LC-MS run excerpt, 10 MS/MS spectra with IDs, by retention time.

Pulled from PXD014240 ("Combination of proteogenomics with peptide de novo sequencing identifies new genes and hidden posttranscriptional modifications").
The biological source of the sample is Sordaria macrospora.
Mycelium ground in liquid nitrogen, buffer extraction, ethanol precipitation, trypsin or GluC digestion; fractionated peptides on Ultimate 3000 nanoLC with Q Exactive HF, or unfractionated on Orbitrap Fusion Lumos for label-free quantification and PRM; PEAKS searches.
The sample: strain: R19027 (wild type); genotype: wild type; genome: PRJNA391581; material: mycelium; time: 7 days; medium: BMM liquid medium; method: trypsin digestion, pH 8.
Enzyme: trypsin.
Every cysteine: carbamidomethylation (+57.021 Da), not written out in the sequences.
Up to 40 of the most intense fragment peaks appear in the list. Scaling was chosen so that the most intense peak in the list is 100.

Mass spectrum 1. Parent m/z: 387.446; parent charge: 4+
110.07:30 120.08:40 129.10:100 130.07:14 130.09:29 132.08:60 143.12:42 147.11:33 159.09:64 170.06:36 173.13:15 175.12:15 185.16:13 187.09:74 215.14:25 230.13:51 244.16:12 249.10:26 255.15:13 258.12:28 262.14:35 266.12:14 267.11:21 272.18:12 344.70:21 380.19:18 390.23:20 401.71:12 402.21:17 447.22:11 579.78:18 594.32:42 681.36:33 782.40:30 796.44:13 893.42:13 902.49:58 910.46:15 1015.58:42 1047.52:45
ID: AWLEHQTSGFKDK (confident)
PTMs: none
Bond coverage: 9 of 12
What each peak is: 129.10 = y1-H2O; 159.09 = immonium W; 230.13 = a2; 1047.52 = y9; 594.32 = y5; 120.08 = immonium F; 262.14 = y2; 147.11 = y1; 681.36 = y6; 782.40 = y7; 130.09 = y1-NH3; 258.12 = b2; 249.10 = internal-EH-H2O; 267.11 = internal-EH; 390.23 = y3; 579.78 = y10-H2O 2+; 380.19 = internal-LEH; 910.46 = y8; 266.12 = internal-HQ; 447.22 = y8-NH3 2+

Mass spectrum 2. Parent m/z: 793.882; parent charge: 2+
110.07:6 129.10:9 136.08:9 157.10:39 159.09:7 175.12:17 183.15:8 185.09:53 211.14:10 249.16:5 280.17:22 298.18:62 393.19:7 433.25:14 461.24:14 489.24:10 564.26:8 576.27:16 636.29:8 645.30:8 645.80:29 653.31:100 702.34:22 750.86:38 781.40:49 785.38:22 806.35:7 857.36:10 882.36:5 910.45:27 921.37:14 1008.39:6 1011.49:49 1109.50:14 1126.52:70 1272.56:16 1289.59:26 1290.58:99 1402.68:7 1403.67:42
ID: SPLYDTEKPYSMR (confident)
PTMs: none
Bond coverage: 9 of 12
What each peak is: 653.31 = y5; 1126.52 = y9; 298.18 = b3; 185.09 = b2; 781.40 = y6; 1011.49 = y8; 157.10 = a2; 910.45 = y7; 1289.59 = y10; 280.17 = b3-H2O; 175.12 = y1; 576.27 = b5; 1272.56 = y10-NH3; 461.24 = b4; 489.24 = internal-PLYD; 211.14 = internal-PL; 136.08 = immonium Y; 183.15 = internal-PL-CO; 645.30 = y10 2+; 636.29 = y5-NH3; 393.19 = y3; 806.35 = b7

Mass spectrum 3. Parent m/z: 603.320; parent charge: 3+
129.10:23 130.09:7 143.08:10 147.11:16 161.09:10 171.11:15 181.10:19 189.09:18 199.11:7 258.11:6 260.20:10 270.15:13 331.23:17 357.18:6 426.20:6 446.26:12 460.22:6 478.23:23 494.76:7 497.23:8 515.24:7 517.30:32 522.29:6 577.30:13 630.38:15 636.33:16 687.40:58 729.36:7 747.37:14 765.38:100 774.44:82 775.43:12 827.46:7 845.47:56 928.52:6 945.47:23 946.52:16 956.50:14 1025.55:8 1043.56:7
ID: STVKGYEPTASGLADALK (confident)
PTMs: none
Bond coverage: 13 of 17
What each peak is: 765.38 = b7; 774.44 = y8; 687.40 = y7; 845.47 = y9; 517.30 = y5; 945.47 = b9-H2O; 478.23 = internal-KGYE; 129.10 = y1-H2O; 181.10 = internal-PT-H2O; 189.09 = b2; 331.23 = y3; 147.11 = y1; 636.33 = b6; 946.52 = y10; 630.38 = y6; 171.11 = internal-GL; 747.37 = b7-H2O; 270.15 = b3-H2O; 446.26 = y4; 161.09 = a2; 260.20 = y2; 1025.55 = y11-H2O; 130.09 = y1-NH3; 199.11 = internal-PT; 827.46 = y9-H2O; 357.18 = internal-PTAS; 522.29 = y11 2+; 258.11 = internal-ADA; 928.52 = y10-H2O

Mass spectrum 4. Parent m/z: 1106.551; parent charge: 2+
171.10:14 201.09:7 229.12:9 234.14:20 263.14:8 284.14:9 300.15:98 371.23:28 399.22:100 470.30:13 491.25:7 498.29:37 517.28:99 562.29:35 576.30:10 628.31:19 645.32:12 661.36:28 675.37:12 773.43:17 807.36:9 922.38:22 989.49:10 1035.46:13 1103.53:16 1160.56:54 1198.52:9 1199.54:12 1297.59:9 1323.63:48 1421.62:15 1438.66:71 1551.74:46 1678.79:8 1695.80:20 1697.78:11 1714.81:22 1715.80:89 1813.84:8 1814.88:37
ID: VAEVVYIDYGNSEKQPWSK (confident)
PTMs: none
Bond coverage: 11 of 18
What each peak is: 399.22 = b4; 517.28 = y4; 300.15 = b3; 1438.66 = y12; 1160.56 = y10; 1323.63 = y11; 1551.74 = y13; 498.29 = b5; 371.23 = a4; 661.36 = b6; 1714.81 = y14; 1695.80 = b15; 234.14 = y2; 628.31 = y5-NH3; 773.43 = y6; 1421.62 = y12-NH3; 470.30 = a5; 1697.78 = y14-NH3; 989.49 = y8; 284.14 = internal-PW; 229.12 = internal-EV; 263.14 = internal-VY; 1678.79 = b15-NH3; 201.09 = internal-AE; 491.25 = internal-EVVY

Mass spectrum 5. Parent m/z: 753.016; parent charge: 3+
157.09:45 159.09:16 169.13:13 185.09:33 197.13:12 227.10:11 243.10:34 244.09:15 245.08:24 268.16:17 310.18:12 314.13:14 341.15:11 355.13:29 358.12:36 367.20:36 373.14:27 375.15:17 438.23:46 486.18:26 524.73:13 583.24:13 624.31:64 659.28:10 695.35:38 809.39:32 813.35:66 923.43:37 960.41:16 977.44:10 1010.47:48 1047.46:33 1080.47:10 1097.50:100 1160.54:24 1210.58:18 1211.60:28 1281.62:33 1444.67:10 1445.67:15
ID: SPENTFHYALSSNNAWAGYK (confident)
PTMs: none
Bond coverage: 14 of 19
What each peak is: 1097.50 = y10; 813.35 = b7; 624.31 = y5; 1010.47 = y9; 438.23 = y4; 695.35 = y6; 923.43 = y8; 367.20 = y3; 1281.62 = y12; 1047.46 = b9; 185.09 = b2; 809.39 = y7; 1160.54 = b10; 1210.58 = y11; 159.09 = immonium W; 244.09 = internal-EN; 314.13 = b3; 310.18 = y2; 227.10 = internal-PE; 341.15 = internal-PEN; 659.28 = b12-NH3 2+; 1080.47 = y10-NH3

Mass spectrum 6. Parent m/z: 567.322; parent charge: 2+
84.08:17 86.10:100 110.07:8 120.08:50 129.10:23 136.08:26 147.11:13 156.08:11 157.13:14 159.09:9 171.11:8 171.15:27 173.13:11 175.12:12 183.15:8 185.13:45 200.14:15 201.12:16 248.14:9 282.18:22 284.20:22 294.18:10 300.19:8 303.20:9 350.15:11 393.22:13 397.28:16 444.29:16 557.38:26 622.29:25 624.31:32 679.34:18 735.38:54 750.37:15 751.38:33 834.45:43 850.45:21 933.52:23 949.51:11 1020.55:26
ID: ISVVINDAFR (confident)
PTMs: none
Bond coverage: 7 of 9
What each peak is: 86.10 = immonium L/I; 735.38 = y6; 120.08 = immonium F; 834.45 = y7; 1020.55 = y9; 622.29 = y5; 933.52 = y8; 282.18 = b3-H2O; 201.12 = b2; 393.22 = y3; 175.12 = y1; 173.13 = a2; 300.19 = b3

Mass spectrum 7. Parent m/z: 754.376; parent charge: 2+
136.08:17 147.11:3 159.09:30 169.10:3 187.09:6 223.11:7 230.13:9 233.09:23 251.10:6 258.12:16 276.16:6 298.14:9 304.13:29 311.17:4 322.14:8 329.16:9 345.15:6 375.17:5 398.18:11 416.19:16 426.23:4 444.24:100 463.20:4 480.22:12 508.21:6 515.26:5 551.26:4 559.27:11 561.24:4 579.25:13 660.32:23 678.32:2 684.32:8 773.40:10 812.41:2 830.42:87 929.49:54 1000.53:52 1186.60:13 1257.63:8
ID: YSAWAVGLTDPAEK (confident)
PTMs: none
Bond coverage: 11 of 13
What each peak is: 444.24 = y4; 830.42 = y8; 929.49 = y9; 1000.53 = y10; 159.09 = immonium W; 304.13 = b3-H2O; 233.09 = b2-H2O; 660.32 = y6; 136.08 = immonium Y; 258.12 = internal-AW; 416.19 = internal-SAWA; 1186.60 = y11; 579.25 = b5; 480.22 = a4; 559.27 = y5; 773.40 = y7; 329.16 = internal-AWA; 298.14 = internal-PAE; 230.13 = internal-AW-CO; 322.14 = b3; 1257.63 = y12; 223.11 = a2; 276.16 = y2; 251.10 = b2; 508.21 = b4; 345.15 = internal-SAW; 561.24 = b5-H2O; 551.26 = a5; 426.23 = y4-H2O; 169.10 = internal-PA; 147.11 = y1; 812.41 = y8-H2O; 678.32 = b6

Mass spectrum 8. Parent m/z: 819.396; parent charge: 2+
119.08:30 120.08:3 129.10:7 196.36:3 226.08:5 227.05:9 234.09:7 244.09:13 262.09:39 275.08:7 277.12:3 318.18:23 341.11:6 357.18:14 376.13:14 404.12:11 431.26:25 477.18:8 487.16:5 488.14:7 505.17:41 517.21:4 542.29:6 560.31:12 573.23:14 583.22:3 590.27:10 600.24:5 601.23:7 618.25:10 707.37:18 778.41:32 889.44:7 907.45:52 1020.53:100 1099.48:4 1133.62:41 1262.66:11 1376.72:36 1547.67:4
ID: TCNEIIEAFELGNK (confident)
PTMs: only the fixed ones
Bond coverage: 10 of 13
What each peak is: 1020.53 = y9; 907.45 = y8; 1133.62 = y10; 505.17 = b4; 262.09 = b2; 1376.72 = y12; 778.41 = y7; 431.26 = y4; 318.18 = y3; 707.37 = y6; 357.18 = internal-NEI; 376.13 = b3; 244.09 = internal-NE; 560.31 = y5; 404.12 = internal-CNE; 1262.66 = y11; 618.25 = b5; 477.18 = a4; 234.09 = a2; 488.14 = b4-NH3; 889.44 = y8-H2O; 129.10 = y1-H2O; 275.08 = internal-CN; 601.23 = b5-NH3; 542.29 = y5-H2O; 600.24 = b5-H2O; 226.08 = internal-NE-H2O; 487.16 = b4-H2O; 517.21 = internal-CNEI; 120.08 = immonium F; 277.12 = internal-FE

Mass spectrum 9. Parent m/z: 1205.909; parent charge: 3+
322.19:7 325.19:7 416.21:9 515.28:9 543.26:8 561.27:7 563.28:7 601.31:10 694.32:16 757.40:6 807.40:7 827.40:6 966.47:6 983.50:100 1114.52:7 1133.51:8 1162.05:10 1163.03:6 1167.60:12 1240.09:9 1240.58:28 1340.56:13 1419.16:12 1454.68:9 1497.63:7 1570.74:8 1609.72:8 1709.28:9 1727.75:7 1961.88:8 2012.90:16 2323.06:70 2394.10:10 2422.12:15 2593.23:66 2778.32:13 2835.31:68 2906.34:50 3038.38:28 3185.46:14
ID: SISGSFMAGSVLGVGPGVGVEGEEAGGEDPERPGSGGAR (probable)
PTMs: none
Bond coverage: 12 of 38
What each peak is: 983.50 = y10; 2323.06 = y25; 2835.31 = y31; 2906.34 = y32; 2012.90 = y21; 2422.12 = y26; 2778.32 = y30; 1162.05 = y25 2+; 601.31 = y7; 1240.09 = y27 2+; 1133.51 = y24 2+; 1727.75 = y18; 561.27 = b6-H2O; 757.40 = y8; 966.47 = y10-NH3
Another precursor seems to contribute: ALHQDEFSNTTPYVIMFGPDK [z=2] - 322.19 = b3; 416.21 = y4; 563.28 = y5; 694.32 = y6

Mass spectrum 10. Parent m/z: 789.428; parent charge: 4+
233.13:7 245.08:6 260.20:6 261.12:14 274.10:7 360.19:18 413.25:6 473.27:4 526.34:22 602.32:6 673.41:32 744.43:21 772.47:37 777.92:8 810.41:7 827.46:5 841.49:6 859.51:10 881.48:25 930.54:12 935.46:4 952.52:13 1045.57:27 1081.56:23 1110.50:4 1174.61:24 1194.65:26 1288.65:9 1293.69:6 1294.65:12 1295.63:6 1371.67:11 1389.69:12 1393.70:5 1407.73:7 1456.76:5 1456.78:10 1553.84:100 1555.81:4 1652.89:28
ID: KGQVLFVSADENTIVPYVLEAHGNELAIK (confident)
PTMs: none
Bond coverage: 19 of 28
What each peak is: 1553.84 = y14; 772.47 = b7; 673.41 = b6; 1652.89 = y15; 1045.57 = b10; 1194.65 = y11; 881.48 = y8; 1174.61 = b11; 1081.56 = y10; 526.34 = b5; 744.43 = y7; 360.19 = internal-VPY; 261.12 = internal-PY; 952.52 = y9; 1389.69 = b13; 930.54 = b9; 1371.67 = b13-H2O; 1456.78 = y13; 859.51 = b8; 1288.65 = b12; 274.10 = internal-SAD; 233.13 = internal-PY-CO; 413.25 = b4; 245.08 = internal-DE; 602.32 = internal-PYVLE; 841.49 = b8-H2O; 260.20 = y2; 473.27 = internal-IVPY